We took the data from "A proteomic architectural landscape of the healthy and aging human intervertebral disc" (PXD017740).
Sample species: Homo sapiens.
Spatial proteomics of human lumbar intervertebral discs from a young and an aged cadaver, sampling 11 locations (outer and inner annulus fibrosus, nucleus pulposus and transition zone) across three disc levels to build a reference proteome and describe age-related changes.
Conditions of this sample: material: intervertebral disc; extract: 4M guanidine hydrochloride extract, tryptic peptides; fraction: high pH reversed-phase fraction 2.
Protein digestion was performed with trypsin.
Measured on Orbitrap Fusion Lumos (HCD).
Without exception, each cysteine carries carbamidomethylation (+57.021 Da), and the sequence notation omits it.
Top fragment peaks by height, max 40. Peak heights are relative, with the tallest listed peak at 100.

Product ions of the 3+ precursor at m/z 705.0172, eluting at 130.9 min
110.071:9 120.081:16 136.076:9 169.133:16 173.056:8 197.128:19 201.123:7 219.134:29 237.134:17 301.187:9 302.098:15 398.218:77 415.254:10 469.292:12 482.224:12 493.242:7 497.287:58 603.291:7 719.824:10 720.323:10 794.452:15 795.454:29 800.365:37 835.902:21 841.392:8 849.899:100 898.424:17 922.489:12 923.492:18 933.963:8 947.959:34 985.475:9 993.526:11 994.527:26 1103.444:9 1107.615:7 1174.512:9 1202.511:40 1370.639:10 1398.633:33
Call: FLHVPDTFEGHFDGVPVIS (very likely)
Modified residues: none; Chemical formula: C100H141N23O28; Calculated mass: 2112.0316 Da; Precursor error: -0.9 ppm; Cleavages seen: 6 of 18; Neutral mass: 2112.030 Da; Peptide ends: one end was not made by the enzyme
Ion assignments:
  849.899 b15²⁺
  398.218 b3
  497.287 b4
  800.365 b14²⁺
  947.959 b17²⁺
  219.134 y2
  197.128 VP internal
  237.134 HV internal
  898.424 b16²⁺
  120.081 F immonium
  169.133 VP-CO internal
  469.292 a4
  415.254 y4
  110.071 H immonium
  173.056 DG internal
  201.123 y2-H2O